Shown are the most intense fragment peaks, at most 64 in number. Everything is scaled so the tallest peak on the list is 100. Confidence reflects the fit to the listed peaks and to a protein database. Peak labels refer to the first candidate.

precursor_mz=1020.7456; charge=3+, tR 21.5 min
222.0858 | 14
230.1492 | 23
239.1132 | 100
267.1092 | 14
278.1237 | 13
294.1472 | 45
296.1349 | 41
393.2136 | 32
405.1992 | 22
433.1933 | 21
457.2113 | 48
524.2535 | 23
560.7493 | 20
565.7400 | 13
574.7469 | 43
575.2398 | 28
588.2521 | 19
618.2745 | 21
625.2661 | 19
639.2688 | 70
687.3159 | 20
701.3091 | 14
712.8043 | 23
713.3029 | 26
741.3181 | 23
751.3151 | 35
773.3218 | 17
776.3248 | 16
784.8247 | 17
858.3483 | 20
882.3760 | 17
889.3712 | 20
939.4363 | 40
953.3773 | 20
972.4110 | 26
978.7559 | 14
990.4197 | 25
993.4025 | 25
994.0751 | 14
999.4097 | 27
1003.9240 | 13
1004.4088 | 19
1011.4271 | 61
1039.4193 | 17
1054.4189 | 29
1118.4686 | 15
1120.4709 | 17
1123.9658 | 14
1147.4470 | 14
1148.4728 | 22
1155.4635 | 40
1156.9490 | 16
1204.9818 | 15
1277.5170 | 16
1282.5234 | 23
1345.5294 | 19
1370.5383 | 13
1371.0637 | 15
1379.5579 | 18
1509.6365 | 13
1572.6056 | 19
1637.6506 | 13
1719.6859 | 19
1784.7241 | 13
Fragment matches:
294.1472,y2
457.2113,y3
588.2521,y4
751.3151,y5
953.3773,y7
1054.4189,y8
1345.5294,y10
239.1132,b2
296.1349,b3
433.1933,b4
618.2745,b6
882.3760,b8
1011.4271,b9
1148.4728,b10
574.7469,b10++
1277.5170,b11
639.2688,b11++
712.8043,b12++
741.3181,b13++
784.8247,b14++
858.3483,b15++
1155.4635,b20++
230.1492,y2-CH4SO
393.2136,y3-CH4SO
524.2535,y4-CH4SO
687.3159,y5-CH4SO
889.3712,y7-CH4SO
990.4197,y8-CH4SO
278.1237,b3-H2O
701.3091,b7-H2O
993.4025,b9-H2O
565.7400,b10-H2O++
776.3248,b14-NH3++
405.1992,a4
999.4097,precursor-CH4SO+++
267.1092,int. EH
713.3029,b12++ M+1
Top hit: THGHGQTYEHEFGSM[Oxidation]YQTSDYMYM[Oxidation]K
Estimated confidence: confident
Elemental formula: C132H182N34O45S3
Calculated mass: 3059.2160 Da
Precursor error: -0.4 ppm
Matched intensity: 69%
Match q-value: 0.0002
Species: Drosophila melanogaster
Measured neutral mass: 3059.215 Da
Stretches of unproven order: T1-H2, G5-Q6, T7-Y8, Y16-Q17, S19-D20, M24-K25

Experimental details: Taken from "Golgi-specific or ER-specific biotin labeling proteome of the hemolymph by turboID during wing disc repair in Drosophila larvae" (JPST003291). Sample from Drosophila melanogaster. Sample details: material: larval hemolymph; genotype: fat body Mgat2-V5-TurboID (Golgi-targeted); treatment: wing disc ablation. Proteins were cut into peptides with trypsin. How were the spectra acquired? On Q Exactive, using HCD.